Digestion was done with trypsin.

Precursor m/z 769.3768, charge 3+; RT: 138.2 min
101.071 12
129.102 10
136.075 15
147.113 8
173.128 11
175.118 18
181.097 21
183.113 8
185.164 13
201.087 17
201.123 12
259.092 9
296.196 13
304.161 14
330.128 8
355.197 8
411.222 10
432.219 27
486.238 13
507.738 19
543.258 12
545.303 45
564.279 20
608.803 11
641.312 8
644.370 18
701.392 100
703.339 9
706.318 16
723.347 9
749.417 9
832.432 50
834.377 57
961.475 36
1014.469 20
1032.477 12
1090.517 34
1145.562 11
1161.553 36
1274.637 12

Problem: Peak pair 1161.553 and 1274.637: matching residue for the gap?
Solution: The step is 113.084; leucine or isoleucine (L/I) has residue mass 113.084 and matches it.

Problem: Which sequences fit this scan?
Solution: MPSAVGYQPTLAEEMGVLQER - 0.98

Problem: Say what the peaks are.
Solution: 175.118 -> y1; 304.161 -> y2; 432.219 -> y3; 545.303 -> y4; 644.370 -> y5; 701.392 -> y6; 832.432 -> y7; 961.475 -> y8; 1090.517 -> y9; 1161.553 -> y10; 1274.637 -> y11; 486.238 -> b5; 543.258 -> b6; 706.318 -> b7; 834.377 -> b8; 1032.477 -> b10; 1145.562 -> b11; 1014.469 -> b10-H2O; 201.087 -> AE internal; 259.092 -> EE internal; 330.128 -> AEE internal; 355.197 -> PSAV internal; 641.312 -> PTLAEE internal; 101.071 -> Q immonium; 136.075 -> Y immonium

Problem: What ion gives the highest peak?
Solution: For m/z 701.392, the assignment is y6: the last 6 residues (GVLQER), charge 1+.

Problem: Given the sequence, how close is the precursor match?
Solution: m/z (calc) = 769.3767; error = +0.1 ppm.

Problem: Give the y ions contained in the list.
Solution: y1, y2, y3, y4, y5, y6, y7, y8, y9, y10 and y11.

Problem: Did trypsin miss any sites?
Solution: Zero.